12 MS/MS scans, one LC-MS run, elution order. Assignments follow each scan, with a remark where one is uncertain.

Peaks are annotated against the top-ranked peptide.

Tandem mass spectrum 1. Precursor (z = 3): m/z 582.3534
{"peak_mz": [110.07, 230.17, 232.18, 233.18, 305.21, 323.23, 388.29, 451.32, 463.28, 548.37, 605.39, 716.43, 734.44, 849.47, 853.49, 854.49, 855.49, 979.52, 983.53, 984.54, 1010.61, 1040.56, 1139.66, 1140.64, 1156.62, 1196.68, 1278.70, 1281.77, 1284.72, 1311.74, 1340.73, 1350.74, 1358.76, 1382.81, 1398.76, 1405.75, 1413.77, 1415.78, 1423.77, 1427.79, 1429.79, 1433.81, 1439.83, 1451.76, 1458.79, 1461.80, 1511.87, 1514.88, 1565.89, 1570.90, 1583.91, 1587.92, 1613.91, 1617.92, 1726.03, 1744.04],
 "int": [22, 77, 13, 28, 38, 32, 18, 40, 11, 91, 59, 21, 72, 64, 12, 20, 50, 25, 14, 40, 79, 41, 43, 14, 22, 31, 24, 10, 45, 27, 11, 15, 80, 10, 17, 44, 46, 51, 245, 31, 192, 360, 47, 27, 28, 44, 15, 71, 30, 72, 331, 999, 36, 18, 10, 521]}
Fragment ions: 305.21 [whole tag], 451.32 [y1], 463.28 [b2], 548.37 [y2], 605.39 [y3], 716.43 [y4-H2O], 734.44 [y4], 849.47 [y5], 1010.61 [b4], 1139.66 [b5], 1196.68 [b6], 1281.77 [y6], 1382.81 [y7], 1744.04 [precursor]
Putative IDs:
1) (+304.21)-GTK(+304.21)DEGPK(+304.21) isolated at M+1 [90%]
Residues the ladder does not order: none

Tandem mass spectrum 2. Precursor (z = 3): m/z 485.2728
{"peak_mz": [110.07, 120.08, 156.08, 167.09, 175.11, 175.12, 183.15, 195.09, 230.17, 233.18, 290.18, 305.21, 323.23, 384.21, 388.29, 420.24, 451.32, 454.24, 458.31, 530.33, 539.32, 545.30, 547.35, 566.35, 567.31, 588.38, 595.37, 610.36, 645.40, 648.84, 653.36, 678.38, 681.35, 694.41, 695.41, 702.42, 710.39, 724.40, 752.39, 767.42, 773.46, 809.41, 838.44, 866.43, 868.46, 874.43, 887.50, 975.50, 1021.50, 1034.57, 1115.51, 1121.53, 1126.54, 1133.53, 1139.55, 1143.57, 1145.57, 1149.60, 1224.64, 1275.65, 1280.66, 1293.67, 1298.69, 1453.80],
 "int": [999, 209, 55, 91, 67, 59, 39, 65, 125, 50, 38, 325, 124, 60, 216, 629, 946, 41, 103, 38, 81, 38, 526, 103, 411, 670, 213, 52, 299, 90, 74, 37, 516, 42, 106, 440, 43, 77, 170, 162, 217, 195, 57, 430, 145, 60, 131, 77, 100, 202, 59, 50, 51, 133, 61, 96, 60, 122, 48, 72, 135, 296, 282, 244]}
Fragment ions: 110.07 [imm(H)], 120.08 [imm(F)], 167.09 [int(GH-CO)], 195.09 [int(GH)], 305.21 [whole tag], 420.24 [b1], 451.32 [y1], 539.32 [a2], 567.31 [b2], 588.38 [y2], 645.40 [y3], 653.36 [a3], 681.35 [b3], 702.42 [y4], 724.40 [a4], 752.39 [b4], 773.46 [y5], 809.41 [b5], 838.44 [a6], 866.43 [b6], 887.50 [y6], 1034.57 [y7], 1453.80 [precursor]
Putative IDs:
1) (+304.21)-N(+0.98)FNAGGHK(+304.21) [99%]
Residues the ladder does not order: none

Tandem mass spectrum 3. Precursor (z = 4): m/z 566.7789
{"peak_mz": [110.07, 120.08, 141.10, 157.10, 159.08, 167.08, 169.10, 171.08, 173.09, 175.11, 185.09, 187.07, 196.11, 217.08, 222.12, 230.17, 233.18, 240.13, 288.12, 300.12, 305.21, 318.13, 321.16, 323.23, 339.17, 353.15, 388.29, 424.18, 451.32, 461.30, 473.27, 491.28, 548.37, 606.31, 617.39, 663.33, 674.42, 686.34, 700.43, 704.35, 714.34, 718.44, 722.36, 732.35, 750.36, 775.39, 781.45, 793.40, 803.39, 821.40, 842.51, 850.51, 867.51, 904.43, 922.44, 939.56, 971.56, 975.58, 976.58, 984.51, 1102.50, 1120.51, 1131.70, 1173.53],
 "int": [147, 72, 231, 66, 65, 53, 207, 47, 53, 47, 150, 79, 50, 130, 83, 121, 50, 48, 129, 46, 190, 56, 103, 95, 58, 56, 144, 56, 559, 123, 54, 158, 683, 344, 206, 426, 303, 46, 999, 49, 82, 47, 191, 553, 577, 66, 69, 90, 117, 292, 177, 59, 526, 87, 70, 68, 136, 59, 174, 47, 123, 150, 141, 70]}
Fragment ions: 141.10 [int(AP-CO)], 159.08 [int(SA)], 169.10 [int(AP)], 173.09 [int(AT)], 187.07 [int(DA)], 217.08 [int(TD)], 240.13 [int(AAP)], 288.12 [int(TDA)], 300.12 [int(TTD-H2O)], 305.21 [whole tag], 318.13 [int(TTD)], 451.32 [y1], 473.27 [b2-H2O], 491.28 [b2], 548.37 [y2], 606.31 [b3], 617.39 [y3-H3PO4], 663.33 [b4], 718.44 [y4-H3PO4], 722.36 [a5], 732.35 [b5-H2O], 750.36 [b5], 793.40 [a6], 803.39 [b6-H2O], 821.40 [b6], 904.43 [b7-H2O], 922.44 [b7], 984.51 [y6], 1120.51 [b9-H2O]
Putative IDs:
1) (+304.21)-EGDGSATTDAAPATS(+79.97)PK(+304.21) [95%]
Residues the ladder does not order: E1-G2, T8-A11, P12-S15

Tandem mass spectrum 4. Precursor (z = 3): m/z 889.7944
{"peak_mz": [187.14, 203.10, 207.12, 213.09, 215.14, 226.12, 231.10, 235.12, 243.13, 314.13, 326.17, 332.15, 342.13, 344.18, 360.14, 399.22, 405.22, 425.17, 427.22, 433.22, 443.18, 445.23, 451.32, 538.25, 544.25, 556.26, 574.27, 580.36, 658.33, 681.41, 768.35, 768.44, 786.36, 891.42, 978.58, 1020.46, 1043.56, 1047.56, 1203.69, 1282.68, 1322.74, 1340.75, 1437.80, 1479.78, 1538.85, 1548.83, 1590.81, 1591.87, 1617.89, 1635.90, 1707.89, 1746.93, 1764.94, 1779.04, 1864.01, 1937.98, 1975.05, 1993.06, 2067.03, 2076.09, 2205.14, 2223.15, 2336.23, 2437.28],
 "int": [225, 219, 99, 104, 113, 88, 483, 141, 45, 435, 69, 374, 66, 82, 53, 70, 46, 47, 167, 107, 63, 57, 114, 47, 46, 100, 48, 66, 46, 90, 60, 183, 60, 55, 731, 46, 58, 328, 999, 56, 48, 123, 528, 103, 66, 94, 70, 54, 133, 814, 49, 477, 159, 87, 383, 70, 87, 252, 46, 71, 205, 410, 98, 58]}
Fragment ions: 187.14 [int(TI-CO)], 203.10 [a2], 207.12 [int(PH-CO)], 213.09 [b2-H2O], 215.14 [int(TI)], 226.12 [int(PQ)], 231.10 [b2], 235.12 [int(PH)], 243.13 [int(IE)], 314.13 [b3-H2O], 326.17 [int(VEP)], 332.15 [b3], 342.13 [int(ETE-H2O)], 344.18 [int(ETI)], 360.14 [int(ETE)], 399.22 [int(PLST)], 427.22 [b4-H2O], 433.22 [int(PTPH)], 445.23 [b4], 451.32 [y1], 556.26 [b5-H2O], 574.27 [b5], 580.36 [y2], 658.33 [int(PTPHPQ)], 681.41 [y3], 768.44 [y4], 786.36 [b7-H2O], 978.58 [y6], 1047.56 [y16++], 1203.69 [y8], 1322.74 [y9-H2O], 1340.75 [y9], 1437.80 [y10], 1538.85 [y11], 1617.89 [y12-H2O], 1635.90 [y12], 1746.93 [y13-H2O], 1764.94 [y13], 1864.01 [y14], 1975.05 [y15-H2O], 1993.06 [y15], 2076.09 [y16-H2O], 2205.14 [y17-H2O], 2223.15 [y17], 2336.23 [y18], 2437.28 [y19]
Putative IDs:
1) TETIETEVEPTPHPQPLSTEK(+304.21) [99%]
Residues the ladder does not order: T1-E2, P14-Q15, P16-L17

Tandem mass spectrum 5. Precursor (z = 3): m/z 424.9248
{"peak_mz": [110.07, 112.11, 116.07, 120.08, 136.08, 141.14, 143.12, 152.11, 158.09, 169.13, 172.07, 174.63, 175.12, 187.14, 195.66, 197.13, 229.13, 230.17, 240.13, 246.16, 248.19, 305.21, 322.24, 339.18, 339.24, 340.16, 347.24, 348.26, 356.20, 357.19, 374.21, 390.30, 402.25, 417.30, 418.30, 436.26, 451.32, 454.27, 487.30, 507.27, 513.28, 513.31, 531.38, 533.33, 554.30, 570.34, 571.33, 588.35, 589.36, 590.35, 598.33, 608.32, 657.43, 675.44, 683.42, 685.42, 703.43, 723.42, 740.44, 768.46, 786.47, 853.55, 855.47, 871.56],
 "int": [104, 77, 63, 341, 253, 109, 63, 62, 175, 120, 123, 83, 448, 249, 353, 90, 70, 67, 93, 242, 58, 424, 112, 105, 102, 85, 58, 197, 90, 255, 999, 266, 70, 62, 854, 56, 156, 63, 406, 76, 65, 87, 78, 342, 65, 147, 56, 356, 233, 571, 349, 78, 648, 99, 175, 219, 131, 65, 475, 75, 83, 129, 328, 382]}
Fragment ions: 158.09 [y1-NH3], 169.13 [int(IT(-18.01)-CO)], 175.12 [y1], 197.13 [int(IT(-18.01))], 229.13 [y2-NH3], 246.16 [y2], 305.21 [whole tag], 356.20 [y3-H2O], 357.19 [y3-NH3], 374.21 [y3], 390.30 [a1], 418.30 [b1], 487.30 [y4], 533.33 [b2], 570.34 [y5], 590.35 [b3], 675.44 [a4], 683.42 [y6], 685.42 [b4-H2O], 703.43 [b4], 723.42 [y7-NH3], 740.44 [y7], 768.46 [b5-H2O], 786.47 [b5], 855.47 [y8]
Putative IDs:
1) (+304.21)-IDGIT(-18.01)IQAR [70%]
2) another sequence or form [30%]

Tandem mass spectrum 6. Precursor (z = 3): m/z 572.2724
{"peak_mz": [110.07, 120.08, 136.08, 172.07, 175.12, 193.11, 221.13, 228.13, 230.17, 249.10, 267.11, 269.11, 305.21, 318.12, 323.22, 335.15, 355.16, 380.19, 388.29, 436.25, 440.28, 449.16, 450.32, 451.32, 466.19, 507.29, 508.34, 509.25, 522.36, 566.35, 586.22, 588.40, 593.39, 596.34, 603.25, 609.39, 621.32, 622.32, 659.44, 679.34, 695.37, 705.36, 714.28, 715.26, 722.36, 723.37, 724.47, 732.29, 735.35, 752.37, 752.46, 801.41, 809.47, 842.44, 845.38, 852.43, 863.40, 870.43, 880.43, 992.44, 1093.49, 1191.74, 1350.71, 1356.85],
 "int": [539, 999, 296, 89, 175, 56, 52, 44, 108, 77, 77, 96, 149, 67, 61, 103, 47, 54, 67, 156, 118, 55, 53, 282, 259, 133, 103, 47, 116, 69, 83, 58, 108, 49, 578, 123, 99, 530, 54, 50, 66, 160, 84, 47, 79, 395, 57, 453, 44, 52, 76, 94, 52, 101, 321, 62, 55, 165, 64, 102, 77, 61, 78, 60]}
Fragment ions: 110.07 [imm(H)], 120.08 [imm(F)], 175.12 [y1], 249.10 [int(EH-H2O)], 267.11 [int(EH)], 269.11 [int(HM)], 305.21 [whole tag], 318.12 [y2-NH3], 335.15 [y2], 380.19 [int(LEH)], 436.25 [b1], 449.16 [y3-NH3], 466.19 [y3], 507.29 [b2], 586.22 [y4-NH3], 603.25 [y4], 622.32 [b3], 695.37 [a4], 705.36 [b4-H2O], 714.28 [y5-H2O], 715.26 [y5-NH3], 723.37 [b4], 732.29 [y5], 842.44 [a5], 845.38 [y6], 852.43 [b5-H2O], 870.43 [b5], 992.44 [y7], 1093.49 [y8]
Putative IDs:
1) (+304.21)-MADTFLEHMC(+57.02)R [99%]
Residues the ladder does not order: none

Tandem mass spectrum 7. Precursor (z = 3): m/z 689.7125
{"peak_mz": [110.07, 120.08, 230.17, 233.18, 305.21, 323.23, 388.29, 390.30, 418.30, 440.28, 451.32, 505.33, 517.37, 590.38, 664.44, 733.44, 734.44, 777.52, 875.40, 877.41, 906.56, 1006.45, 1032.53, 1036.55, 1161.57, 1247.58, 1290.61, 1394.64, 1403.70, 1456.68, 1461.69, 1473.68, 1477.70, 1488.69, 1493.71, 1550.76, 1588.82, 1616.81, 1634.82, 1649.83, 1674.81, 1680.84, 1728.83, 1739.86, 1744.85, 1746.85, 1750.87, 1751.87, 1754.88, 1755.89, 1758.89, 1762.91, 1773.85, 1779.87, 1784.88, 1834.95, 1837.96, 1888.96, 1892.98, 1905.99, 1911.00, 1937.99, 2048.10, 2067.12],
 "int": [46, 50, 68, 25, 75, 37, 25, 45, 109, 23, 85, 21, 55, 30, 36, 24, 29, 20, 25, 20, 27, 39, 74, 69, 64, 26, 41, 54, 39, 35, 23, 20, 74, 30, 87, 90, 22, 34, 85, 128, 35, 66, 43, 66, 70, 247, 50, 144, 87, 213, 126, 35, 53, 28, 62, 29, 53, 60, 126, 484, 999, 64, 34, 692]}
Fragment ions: 120.08 [imm(F)], 305.21 [whole tag], 390.30 [a1], 418.30 [b1], 451.32 [y1], 517.37 [b2], 664.44 [b3], 777.52 [b4], 906.56 [b5], 1161.57 [y7], 1290.61 [y8], 1403.70 [y9], 1550.76 [y10], 1588.82 [a11], 1616.81 [b11], 1649.83 [y11], 2067.12 [precursor]
Putative IDs:
1) (+304.21)-IVFLEESSQQEK(+304.21) + a sodium ion in place of a proton (+21.982 Da) (site open) [40%]
2) another sequence or form [60%]

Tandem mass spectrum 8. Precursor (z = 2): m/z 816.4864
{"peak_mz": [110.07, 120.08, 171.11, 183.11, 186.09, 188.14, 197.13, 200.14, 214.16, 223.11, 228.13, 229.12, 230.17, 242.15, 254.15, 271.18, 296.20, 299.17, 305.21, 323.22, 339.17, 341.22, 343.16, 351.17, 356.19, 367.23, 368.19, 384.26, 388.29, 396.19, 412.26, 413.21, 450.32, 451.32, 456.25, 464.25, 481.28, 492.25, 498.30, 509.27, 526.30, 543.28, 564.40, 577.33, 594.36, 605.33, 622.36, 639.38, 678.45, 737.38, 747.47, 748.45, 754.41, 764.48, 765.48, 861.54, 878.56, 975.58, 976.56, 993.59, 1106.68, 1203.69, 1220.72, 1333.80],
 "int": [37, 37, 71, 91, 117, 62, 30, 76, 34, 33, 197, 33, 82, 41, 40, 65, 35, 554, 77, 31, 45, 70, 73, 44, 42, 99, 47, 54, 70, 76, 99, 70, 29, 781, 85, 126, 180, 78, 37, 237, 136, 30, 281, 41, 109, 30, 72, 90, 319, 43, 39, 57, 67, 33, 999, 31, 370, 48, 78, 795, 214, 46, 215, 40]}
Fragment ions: 171.11 [b2], 186.09 [int(GQ)], 200.14 [int(LN-CO)], 214.16 [int(QL-CO)], 228.13 [int(LN)], 229.12 [int(ID)], 242.15 [int(QL)], 271.18 [a3], 299.17 [b3], 305.21 [whole tag], 341.22 [int(LNI)], 343.16 [int(NID)], 356.19 [int(QLN)], 384.26 [a4], 412.26 [b4], 413.21 [int(GQLN)], 451.32 [y1], 456.25 [int(LNID)], 498.30 [a5], 509.27 [b5-NH3], 526.30 [b5], 564.40 [y2], 622.36 [b6-NH3], 639.38 [b6], 678.45 [y3], 737.38 [b7-NH3], 747.47 [y4-H2O], 748.45 [y4-NH3], 754.41 [b7], 765.48 [y4], 861.54 [y5-NH3], 878.56 [y5], 975.58 [y6-H2O], 976.56 [y6-NH3], 993.59 [y6], 1106.68 [y7], 1203.69 [y8-NH3], 1220.72 [y8], 1333.80 [y9]
Putative IDs:
1) LGQLNIDISNIK(+304.21) [99%]
Residues the ladder does not order: L1-G2

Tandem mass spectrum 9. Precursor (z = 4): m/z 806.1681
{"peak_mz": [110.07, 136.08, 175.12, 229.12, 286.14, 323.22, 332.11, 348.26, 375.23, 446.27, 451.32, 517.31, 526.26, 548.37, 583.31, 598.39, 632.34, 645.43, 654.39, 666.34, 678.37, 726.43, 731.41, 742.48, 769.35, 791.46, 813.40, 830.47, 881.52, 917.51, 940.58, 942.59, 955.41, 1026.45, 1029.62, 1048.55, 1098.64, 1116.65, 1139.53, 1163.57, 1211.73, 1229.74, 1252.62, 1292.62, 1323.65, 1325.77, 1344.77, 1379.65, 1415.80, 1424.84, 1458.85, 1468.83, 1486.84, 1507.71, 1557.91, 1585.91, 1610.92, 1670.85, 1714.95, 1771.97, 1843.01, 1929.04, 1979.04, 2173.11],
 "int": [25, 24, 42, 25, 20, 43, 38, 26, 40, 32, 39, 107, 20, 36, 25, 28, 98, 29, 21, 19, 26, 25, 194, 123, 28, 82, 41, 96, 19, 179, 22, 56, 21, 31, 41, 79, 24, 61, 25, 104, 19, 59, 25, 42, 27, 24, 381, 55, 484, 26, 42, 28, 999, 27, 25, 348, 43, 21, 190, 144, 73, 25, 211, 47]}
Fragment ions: 110.07 [imm(H)], 136.08 [imm(Y)], 175.12 [y1], 526.26 [y4], 583.31 [b2], 666.34 [b3-H2O], 769.35 [y6], 813.40 [b4], 955.41 [y8], 1026.45 [y9], 1139.53 [y10], 1252.62 [y11], 1323.65 [y12], 1670.85 [y15]
Putative IDs:
1) (+304.21)-DYTEIDSIPPLPLHALLAADQDTSYR isolated at M+3 [90%]
Residues the ladder does not order: D1-Y2, T3-E4, I5-L11, P12-H14, A19-D20, Q21-D22, T23-Y25

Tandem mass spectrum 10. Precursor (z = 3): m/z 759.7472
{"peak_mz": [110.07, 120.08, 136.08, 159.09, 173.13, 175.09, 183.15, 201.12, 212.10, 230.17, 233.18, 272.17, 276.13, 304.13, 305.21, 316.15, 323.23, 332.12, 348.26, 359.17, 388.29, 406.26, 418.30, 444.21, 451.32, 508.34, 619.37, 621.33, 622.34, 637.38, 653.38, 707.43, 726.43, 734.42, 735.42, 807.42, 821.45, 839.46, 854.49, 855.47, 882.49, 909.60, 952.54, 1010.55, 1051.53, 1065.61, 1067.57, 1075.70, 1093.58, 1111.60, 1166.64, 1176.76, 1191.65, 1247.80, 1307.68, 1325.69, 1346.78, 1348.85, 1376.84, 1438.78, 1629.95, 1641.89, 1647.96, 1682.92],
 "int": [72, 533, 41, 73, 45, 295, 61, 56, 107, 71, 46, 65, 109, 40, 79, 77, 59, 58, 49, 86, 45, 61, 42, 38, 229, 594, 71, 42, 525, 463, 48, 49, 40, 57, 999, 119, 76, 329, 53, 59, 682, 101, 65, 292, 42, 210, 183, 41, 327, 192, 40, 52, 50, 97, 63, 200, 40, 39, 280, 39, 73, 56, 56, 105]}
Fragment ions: 120.08 [imm(F)], 159.09 [imm(W)], 173.13 [int(TV-CO)], 201.12 [int(TV)], 276.13 [int(FQ)], 304.13 [int(W(+15.99)E-CO)], 305.21 [whole tag], 316.15 [int(TVD)], 332.12 [int(W(+15.99)E)], 406.26 [b1], 444.21 [int(QTVD)], 451.32 [y1], 508.34 [y2], 619.37 [y3-H2O], 622.34 [b3], 637.38 [y3], 707.43 [a4], 735.42 [b4], 821.45 [y4-H2O], 839.46 [y4], 854.49 [a5], 882.49 [b5], 952.54 [y5], 1010.55 [b6], 1067.57 [y6], 1093.58 [b7-H2O], 1111.60 [b7], 1166.64 [y7], 1307.68 [b9-H2O], 1325.69 [b9], 1438.78 [b10]
Putative IDs:
1) (+304.21)-TTDIFQTVDLW(+15.99)EGK(+304.21) [75%]
2) another sequence or form [25%]

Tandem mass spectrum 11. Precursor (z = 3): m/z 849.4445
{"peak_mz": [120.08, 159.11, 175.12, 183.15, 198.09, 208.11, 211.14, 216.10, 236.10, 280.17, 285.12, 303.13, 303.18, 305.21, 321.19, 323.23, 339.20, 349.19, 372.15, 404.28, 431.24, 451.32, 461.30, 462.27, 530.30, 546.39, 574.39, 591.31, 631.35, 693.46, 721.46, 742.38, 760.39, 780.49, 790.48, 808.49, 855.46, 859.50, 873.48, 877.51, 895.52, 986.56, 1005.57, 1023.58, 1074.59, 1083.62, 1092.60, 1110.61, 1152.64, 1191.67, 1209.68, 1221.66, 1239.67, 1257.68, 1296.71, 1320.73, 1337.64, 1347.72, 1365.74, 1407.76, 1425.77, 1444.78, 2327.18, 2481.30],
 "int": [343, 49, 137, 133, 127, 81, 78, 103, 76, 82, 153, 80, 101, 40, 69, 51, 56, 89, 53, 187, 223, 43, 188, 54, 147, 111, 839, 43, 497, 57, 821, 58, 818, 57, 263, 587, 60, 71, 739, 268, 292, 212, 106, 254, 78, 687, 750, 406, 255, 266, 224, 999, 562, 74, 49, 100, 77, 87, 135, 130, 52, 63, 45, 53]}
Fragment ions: 120.08 [imm(F)], 175.12 [y1], 183.15 [int(PL-CO)], 198.09 [int(SQ-H2O)], 211.14 [int(PL)], 216.10 [int(SQ)], 285.12 [int(SSQ-H2O)], 303.13 [int(SSQ)], 303.18 [y2], 305.21 [whole tag], 404.28 [b1], 431.24 [y3], 461.30 [b2], 530.30 [y4], 546.39 [a3], 574.39 [b3], 631.35 [y5], 693.46 [a4], 721.46 [b4], 742.38 [y6-H2O], 760.39 [y6], 780.49 [a5], 790.48 [b5-H2O], 808.49 [b5], 855.46 [y7-H2O], 873.48 [y7], 877.51 [b6-H2O], 895.52 [b6], 986.56 [y8], 1005.57 [b7-H2O], 1023.58 [b7], 1083.62 [y9], 1092.60 [b8-H2O], 1110.61 [b8], 1152.64 [y10-H3PO4], 1191.67 [b9-H2O], 1209.68 [b9], 1239.67 [y11-H3PO4], 1296.71 [b10], 1337.64 [y11], 1365.74 [b11-H3PO4], 1425.77 [y13-H3PO4]
Putative IDs:
1) (+304.21)-VGIFSSQSVSS(+79.97)PLLETVQQR [99%]
Residues the ladder does not order: none

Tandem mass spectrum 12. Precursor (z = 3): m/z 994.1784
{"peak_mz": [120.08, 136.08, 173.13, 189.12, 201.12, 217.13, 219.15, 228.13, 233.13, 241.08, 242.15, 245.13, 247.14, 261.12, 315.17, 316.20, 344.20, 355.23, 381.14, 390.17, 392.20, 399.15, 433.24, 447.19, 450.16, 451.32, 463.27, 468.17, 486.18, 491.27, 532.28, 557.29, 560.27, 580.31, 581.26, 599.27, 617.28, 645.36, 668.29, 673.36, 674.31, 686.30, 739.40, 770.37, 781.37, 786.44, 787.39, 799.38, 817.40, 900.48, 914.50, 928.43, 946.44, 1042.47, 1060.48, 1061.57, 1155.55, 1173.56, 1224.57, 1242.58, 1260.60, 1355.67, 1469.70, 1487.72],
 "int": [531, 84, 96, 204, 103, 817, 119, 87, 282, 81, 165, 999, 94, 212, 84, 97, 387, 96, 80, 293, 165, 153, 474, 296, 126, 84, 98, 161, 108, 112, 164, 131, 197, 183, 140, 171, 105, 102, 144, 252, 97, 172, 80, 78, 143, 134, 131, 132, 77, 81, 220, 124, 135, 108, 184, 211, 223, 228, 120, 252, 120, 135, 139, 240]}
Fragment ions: 120.08 [imm(F)], 136.08 [imm(Y)], 189.12 [y2], 241.08 [b2-H2O], 315.17 [int(NLS)], 344.20 [int(PFV)], 355.23 [int(LLQ)], 390.17 [int(PYE)], 392.20 [int(FPF)], 399.15 [b4-H2O], 433.24 [y4], 447.19 [int(PYEG)], 486.18 [b5-H2O], 491.27 [int(FPFV)], 560.27 [int(PYEGL)], 580.31 [y5], 599.27 [b6-H2O], 617.28 [b6], 673.36 [int(PYEGLL)], 686.30 [b7-H2O], 799.38 [b8-H2O], 817.40 [b8], 928.43 [b9-H2O], 946.44 [b9], 1042.47 [b10-H2O], 1060.48 [b10], 1155.55 [b11-H2O], 1173.56 [b11], 1242.58 [b12-H2O], 1260.60 [b12], 1355.67 [b13-H2O], 1469.70 [b14-H2O], 1487.72 [b14]
Putative IDs:
1) EEGTSLSLENLSLNPYEGLLLQFPFVA [90%]
Residues the ladder does not order: E1-L6, S7-L8, L13-N14, P15-Q22, P24-F25, V26-A27

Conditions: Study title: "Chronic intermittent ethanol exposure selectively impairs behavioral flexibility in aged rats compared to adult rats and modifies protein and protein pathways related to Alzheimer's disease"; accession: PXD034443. Sample organism: Rattus norvegicus. Experimental condition: material: hippocampus; time: young adult (8 weeks old at start); tmt mix: ethanol gavage and water gavage rats; fraction: 4. Digestion: trypsin. Instrument used: Q Exactive HF.